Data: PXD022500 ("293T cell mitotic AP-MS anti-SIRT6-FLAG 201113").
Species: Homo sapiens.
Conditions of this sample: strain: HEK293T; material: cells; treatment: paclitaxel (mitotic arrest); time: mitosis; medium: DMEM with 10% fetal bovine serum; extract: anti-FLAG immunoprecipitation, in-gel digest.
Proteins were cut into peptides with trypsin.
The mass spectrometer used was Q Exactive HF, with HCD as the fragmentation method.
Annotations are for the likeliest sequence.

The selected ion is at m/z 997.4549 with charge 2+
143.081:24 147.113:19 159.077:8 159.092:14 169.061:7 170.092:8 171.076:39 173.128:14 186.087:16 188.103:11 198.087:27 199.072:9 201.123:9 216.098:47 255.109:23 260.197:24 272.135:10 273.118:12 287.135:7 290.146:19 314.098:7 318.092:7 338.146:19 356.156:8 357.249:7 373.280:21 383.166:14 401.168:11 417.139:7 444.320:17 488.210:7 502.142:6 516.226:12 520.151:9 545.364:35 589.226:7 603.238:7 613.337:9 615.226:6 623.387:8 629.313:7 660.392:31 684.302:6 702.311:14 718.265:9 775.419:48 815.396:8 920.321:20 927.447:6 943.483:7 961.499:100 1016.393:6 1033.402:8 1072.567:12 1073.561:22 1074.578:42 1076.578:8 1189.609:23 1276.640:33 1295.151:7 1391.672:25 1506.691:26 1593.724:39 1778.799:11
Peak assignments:
- 147.113: y1
- 260.197: y2
- 373.280: y3
- 444.320: y4
- 545.364: y5
- 660.392: y6
- 775.419: y7
- 961.499: y8
- 1074.578: y9
- 1189.609: y10
- 1276.640: y11
- 1391.672: y12
- 1506.691: y13
- 1593.724: y14
- 1778.799: y16
- 216.098: b2
- 273.118: b3
- 488.210: b5
- 603.238: b6
- 718.265: b7
- 920.321: b9
- 1033.402: b10
- 943.483: y8-H2O
- 198.087: b2-H2O
- 255.109: b3-H2O
- 383.166: b4-H2O
- 188.103: a2
- 159.077: internal TG
- 186.087: internal GQ
- 287.135: internal TGQ
- 318.092: internal SDD
- 417.139: internal WDD
- 159.092: imm(W)
Candidate sequences:
1. [+57.0215]-GTGQSDDSDIWDDTALIK, probability 55%
2. something else, probability 45%